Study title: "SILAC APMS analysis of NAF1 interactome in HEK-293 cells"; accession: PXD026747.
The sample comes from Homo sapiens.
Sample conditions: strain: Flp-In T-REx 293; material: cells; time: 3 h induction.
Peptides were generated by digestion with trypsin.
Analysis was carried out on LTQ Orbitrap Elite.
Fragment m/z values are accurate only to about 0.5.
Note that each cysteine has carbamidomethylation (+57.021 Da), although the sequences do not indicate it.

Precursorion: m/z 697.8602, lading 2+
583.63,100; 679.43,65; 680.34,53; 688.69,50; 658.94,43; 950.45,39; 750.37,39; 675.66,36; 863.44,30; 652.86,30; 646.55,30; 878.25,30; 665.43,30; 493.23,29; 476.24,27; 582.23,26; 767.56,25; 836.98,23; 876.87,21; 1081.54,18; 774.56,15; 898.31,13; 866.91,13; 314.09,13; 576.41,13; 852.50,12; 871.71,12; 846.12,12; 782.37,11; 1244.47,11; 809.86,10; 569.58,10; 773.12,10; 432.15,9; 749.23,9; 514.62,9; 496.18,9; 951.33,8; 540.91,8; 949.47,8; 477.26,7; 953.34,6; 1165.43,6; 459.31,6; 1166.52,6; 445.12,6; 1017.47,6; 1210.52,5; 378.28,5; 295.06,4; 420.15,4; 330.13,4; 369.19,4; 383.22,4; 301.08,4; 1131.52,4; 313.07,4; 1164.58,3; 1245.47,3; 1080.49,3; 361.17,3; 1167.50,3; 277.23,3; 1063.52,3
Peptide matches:
1) LAEMSLEQDNIK[Label:2H(4)] (confidence 0.99)
PTMs: a SILAC label on K12 | Formula: C58H95[2H]4N15O22S | Backbone bonds with an ion: 9 of 11 | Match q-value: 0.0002 | From protein: General transcription factor 3C polypeptide 3 (GTF3C3, Q9Y5Q9) | Observed mass: 1393.706 Da
Explained peaks:
583.63,100 (?); 679.43,65 (?); 680.34,53 (?); 688.69,50 (precursor-18^2); 658.94,43 (?); 950.45,39 (y8); 750.37,39 (y6); 675.66,36 (?); 863.44,30 (y7); 652.86,30 (?); 646.55,30 (?); 878.25,30 (?); 665.43,30 (?); 493.23,29 (y4); 476.24,27 (y4-17 or y8^2); 582.23,26 (?); 767.56,25 (?); 836.98,23 (?); 876.87,21 (?); 1081.54,18 (y9); 774.56,15 (?); 898.31,13 (?); 866.91,13 (?); 314.09,13 (b3); 576.41,13 (?); 852.50,12 (?); 871.71,12 (?); 846.12,12 (?); 782.37,11 (?); 1244.47,11 (b11); 809.86,10 (?); 569.58,10 (?); 773.12,10 (?); 432.15,9 (y7^2); 749.23,9 (?); 514.62,9 (?); 496.18,9 (?); 951.33,8 (y8 M+1); 540.91,8 (?); 949.47,8 (?); 477.26,7 (?); 953.34,6 (?); 1165.43,6 (?); 459.31,6 (?); 1166.52,6 (?); 445.12,6 (b4); 1017.47,6 (b9); 1210.52,5 (y10); 378.28,5 (y3); 295.06,4 (?); 420.15,4 (?); 330.13,4 (?); 369.19,4 (?); 383.22,4 (?); 301.08,4 (?); 1131.52,4 (b10); 313.07,4 (?); 1164.58,3 (?); 1245.47,3 (b11 M+1); 1080.49,3 (?); 361.17,3 (y3-17); 1167.50,3 (?); 277.23,3 (?); 1063.52,3 (y9-18)